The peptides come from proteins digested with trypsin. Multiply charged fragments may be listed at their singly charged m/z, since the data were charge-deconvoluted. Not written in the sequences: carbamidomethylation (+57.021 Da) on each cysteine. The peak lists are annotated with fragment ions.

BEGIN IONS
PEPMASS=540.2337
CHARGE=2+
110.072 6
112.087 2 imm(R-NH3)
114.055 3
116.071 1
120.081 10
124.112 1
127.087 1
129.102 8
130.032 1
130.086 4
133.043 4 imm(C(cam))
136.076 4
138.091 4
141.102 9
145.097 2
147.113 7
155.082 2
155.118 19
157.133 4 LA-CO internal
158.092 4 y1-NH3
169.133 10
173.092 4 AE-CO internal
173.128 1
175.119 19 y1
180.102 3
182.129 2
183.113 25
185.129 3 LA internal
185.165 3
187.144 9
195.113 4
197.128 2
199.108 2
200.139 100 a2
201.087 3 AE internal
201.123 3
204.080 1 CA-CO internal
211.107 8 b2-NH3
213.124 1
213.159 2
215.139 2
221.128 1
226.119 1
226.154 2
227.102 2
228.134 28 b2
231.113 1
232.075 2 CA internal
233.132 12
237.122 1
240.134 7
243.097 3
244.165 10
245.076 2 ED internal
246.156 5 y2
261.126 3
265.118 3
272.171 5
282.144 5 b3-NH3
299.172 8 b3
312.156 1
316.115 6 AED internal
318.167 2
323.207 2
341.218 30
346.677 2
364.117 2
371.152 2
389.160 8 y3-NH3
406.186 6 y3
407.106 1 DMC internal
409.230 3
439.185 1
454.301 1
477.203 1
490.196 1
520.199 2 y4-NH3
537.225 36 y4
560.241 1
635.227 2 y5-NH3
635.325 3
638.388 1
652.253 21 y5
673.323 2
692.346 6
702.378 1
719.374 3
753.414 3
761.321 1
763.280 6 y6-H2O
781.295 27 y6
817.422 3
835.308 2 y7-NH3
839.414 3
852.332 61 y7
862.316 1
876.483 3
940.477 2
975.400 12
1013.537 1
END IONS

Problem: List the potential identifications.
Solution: NLAEDMCAR (prob. 99%)

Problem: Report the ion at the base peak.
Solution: At m/z 200.139 the ion is a2, which denotes the first 2 residues (NL), charge 1+, minus CO.

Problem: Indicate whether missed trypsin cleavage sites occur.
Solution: No, none.

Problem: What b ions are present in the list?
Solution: b2 and b3.